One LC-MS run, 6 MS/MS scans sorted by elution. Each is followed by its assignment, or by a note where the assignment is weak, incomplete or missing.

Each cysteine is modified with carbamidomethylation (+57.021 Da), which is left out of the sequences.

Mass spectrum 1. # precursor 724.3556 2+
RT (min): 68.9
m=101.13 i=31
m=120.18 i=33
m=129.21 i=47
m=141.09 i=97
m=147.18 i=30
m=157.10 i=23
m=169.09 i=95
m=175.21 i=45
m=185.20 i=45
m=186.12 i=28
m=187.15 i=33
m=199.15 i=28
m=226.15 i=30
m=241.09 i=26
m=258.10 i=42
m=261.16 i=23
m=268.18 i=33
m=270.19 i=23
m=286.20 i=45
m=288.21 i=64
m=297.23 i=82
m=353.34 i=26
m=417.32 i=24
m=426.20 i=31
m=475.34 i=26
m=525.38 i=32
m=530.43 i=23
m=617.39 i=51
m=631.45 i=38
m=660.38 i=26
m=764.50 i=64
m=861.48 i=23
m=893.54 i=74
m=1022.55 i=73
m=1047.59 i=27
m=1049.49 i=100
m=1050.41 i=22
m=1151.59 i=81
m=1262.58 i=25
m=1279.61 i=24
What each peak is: 175.21 y1, 288.21 y2, 417.32 y3, 530.43 y4, 617.39 y5, 764.50 y6, 893.54 y7, 1022.55 y8, 1151.59 y9, 1279.61 y10, 169.09 b2, 297.23 b3, 426.20 b4, 157.10 y1-H2O, 270.19 y2-H2O, 1262.58 y10-NH3, 141.09 a2, 120.18 imm(F)
Possible identities:
  [Delta:H(2)C(2)]-AAQEEEFSLELR: fairly high
Bond coverage: 10 of 11

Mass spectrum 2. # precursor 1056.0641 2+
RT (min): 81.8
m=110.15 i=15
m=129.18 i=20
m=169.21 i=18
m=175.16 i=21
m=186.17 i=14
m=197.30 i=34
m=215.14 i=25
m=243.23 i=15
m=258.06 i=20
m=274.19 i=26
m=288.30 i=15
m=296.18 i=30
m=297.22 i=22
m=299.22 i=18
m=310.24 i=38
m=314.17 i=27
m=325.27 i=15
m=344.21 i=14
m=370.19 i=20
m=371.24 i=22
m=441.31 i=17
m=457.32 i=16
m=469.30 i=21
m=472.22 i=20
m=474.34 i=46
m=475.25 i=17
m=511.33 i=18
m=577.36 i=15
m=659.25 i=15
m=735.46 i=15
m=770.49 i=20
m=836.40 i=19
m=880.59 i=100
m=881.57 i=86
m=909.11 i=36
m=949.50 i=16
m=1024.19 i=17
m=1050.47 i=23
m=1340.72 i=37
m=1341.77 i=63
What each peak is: 175.16 y1, 288.30 y2, 474.34 y4, 880.59 y8, 1340.72 y12, 215.14 b2, 457.32 b4, 770.49 b7, 197.30 b2-H2O, 310.24 b3-H2O, 475.25 y4 M+1
Possible identities:
  ITLEQGQPSFEPPLVGEIR picked at isotope +1: fairly high
Molecular formula: C95H152N24O30
Bond coverage: 7 of 18

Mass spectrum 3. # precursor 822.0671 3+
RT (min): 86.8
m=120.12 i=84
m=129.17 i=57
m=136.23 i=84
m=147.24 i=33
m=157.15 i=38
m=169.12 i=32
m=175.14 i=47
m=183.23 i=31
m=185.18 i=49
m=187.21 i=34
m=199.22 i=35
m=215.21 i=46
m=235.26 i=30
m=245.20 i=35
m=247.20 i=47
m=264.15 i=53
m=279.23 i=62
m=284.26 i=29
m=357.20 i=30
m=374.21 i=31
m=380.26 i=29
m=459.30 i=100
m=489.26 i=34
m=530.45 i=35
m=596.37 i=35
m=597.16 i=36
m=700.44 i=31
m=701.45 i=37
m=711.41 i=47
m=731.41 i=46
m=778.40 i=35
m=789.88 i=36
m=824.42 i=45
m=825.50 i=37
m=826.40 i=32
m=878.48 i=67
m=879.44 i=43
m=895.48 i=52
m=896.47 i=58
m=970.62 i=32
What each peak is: 147.24 y1, 459.30 y5, 731.41 y8, 878.48 y9, 129.17 y1-H2O, 264.15 a2, 120.12 imm(F), 136.23 imm(Y), 879.44 y9 M+1
Possible identities:
  QYVDEFDGNIASFVFSGKPGTGK picked at isotope +1: low

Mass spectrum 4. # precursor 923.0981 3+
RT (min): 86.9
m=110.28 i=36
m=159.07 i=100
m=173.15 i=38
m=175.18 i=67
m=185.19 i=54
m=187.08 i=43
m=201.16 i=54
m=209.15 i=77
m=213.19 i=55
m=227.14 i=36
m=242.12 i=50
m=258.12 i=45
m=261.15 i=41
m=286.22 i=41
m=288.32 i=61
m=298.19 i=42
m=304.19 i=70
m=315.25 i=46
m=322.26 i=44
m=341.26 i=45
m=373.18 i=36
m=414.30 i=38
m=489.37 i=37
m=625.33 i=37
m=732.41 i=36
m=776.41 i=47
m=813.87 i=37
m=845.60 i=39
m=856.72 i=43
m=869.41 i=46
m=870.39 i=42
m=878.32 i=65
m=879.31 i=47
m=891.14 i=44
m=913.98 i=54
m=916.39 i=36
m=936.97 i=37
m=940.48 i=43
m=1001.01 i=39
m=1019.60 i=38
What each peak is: 175.18 y1, 304.19 y2, 732.41 y6, 869.41 y7, 940.48 y8, 1019.60 y18²⁺, 913.98 b16²⁺, 201.16 a2, 110.28 imm(H), 159.07 imm(W)
Possible identities:
  EVWQDALQEDDSTPVLAHLADEER picked at isotope +1: medium

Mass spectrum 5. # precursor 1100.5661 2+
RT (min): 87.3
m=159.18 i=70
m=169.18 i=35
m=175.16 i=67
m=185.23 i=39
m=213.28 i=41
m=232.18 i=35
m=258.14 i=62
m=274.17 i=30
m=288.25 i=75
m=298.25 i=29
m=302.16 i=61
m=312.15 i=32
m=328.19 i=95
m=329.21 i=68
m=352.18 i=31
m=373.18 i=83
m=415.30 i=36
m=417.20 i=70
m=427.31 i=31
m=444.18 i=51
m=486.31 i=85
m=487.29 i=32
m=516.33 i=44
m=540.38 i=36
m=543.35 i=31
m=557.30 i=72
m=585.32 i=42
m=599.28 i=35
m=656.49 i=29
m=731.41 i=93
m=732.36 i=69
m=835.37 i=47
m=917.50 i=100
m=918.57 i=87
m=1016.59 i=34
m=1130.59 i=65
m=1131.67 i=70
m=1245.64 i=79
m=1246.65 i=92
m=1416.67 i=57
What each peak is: 175.16 y1, 288.25 y2, 417.20 y3, 516.33 y4, 731.41 y6, 917.50 y8, 1016.59 y9, 1130.59 y10, 1245.64 y11, 213.28 b2, 328.19 b3, 585.32 b5, 656.49 b6, 185.23 a2, 486.31 a4, 159.18 imm(W)
Possible identities:
  VLDWAAEGLN[Deamidated]NVSVSQVELR: very low
  VLDWAAEGLNN[Deamidated]VSVSQVELR: very low

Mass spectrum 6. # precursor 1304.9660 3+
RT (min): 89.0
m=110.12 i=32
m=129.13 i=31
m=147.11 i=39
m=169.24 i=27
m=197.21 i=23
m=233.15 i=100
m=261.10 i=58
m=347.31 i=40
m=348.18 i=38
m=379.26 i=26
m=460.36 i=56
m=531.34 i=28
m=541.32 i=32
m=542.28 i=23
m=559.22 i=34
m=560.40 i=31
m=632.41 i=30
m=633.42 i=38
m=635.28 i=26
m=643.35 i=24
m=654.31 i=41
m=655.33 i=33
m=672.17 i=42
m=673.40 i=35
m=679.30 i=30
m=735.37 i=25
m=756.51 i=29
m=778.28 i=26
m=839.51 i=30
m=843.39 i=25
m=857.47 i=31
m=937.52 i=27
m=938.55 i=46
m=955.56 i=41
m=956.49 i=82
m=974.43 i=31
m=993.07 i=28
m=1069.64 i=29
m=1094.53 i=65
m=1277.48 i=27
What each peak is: 147.11 y1, 347.31 y3, 460.36 y4, 735.37 y6, 1094.53 y9, 993.07 y17²⁺, 1277.48 y23²⁺, 261.10 b2, 679.30 b6, 778.28 b7, 129.13 y1-H2O, 233.15 a2, 974.43 y27³⁺ or b9-NH3, 110.12 imm(H)
Possible identities:
  M[Oxidation]LSSDEVVNATGHPVGGVCPFGLEHPLPVYCDISLK picked at isotope +2: fairly high
Molecular formula: C172H268N44O54S3
Bond coverage: 10 of 35

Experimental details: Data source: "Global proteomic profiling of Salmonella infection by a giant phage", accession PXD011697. The study asks whether mass spectrometry can characterise the proteome of the giant Salmonella phage SPN3US during liquid infection of Salmonella Typhimurium. Cultures were infected with phage or mock-infected with buffer and sampled at several time points after infection. Whole-cell proteins were separated by SDS-PAGE and each lane was cut into slices for LC-MS/MS. Sample conditions: organism: Salmonella enterica serovar Typhimurium; material: cells; medium: M9CA medium with glucose. Proteolysis: trypsin. The data come from Orbitrap Fusion Lumos. Low-resolution MS/MS; allow 0.5 m/z on fragment masses.